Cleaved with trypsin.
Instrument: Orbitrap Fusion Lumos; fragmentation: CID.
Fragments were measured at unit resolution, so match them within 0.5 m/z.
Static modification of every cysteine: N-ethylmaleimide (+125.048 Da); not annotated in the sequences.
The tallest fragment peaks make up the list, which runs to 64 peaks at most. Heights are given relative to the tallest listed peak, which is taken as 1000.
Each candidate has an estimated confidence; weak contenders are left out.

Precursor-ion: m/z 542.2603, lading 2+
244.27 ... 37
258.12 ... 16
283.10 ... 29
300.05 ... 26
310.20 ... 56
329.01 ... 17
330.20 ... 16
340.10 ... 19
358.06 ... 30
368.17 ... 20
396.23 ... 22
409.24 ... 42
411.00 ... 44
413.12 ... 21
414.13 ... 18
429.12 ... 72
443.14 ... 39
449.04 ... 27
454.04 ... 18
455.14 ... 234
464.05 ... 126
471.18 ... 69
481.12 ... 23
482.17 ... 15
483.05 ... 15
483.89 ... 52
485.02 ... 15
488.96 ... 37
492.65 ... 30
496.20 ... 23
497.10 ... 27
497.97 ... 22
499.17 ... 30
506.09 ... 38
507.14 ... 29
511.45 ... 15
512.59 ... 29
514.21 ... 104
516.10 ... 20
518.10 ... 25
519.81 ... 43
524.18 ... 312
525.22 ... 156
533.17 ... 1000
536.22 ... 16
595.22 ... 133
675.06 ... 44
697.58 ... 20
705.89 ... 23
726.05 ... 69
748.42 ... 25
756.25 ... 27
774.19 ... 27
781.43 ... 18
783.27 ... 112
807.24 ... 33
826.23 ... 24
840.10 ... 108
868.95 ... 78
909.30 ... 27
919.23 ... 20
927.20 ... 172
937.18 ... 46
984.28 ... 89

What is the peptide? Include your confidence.
- VGSGGMADVYK (prob. 99%)

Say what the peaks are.
mz,ion
283.10,b_4-H2O
310.20,y_2
358.06,b_5
409.24,y_3
455.14,y_9-H2O^2
464.05,y_9^2
471.18,b_6-H2O
488.96,b_6
492.65,y_10^2
506.09,y_4-H2O
524.18,y_4
533.17,prec-H2O^2
595.22,y_5
675.06,b_8
756.25,b_9-H2O
774.19,b_9
783.27,y_7
840.10,y_8
927.20,y_9
937.18,b_10
984.28,y_10

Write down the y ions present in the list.
y2, y3, y4, y5, y7, y8, y9 and y10.

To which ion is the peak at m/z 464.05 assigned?
That peak, m/z 464.05, is y_9^2: the last 9 residues (SGGMADVYK), charge 2+.

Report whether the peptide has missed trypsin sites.
No missed sites.

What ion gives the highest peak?
The peak at m/z 533.17 comes from prec-H2O^2, that is, the whole peptide after loss of water.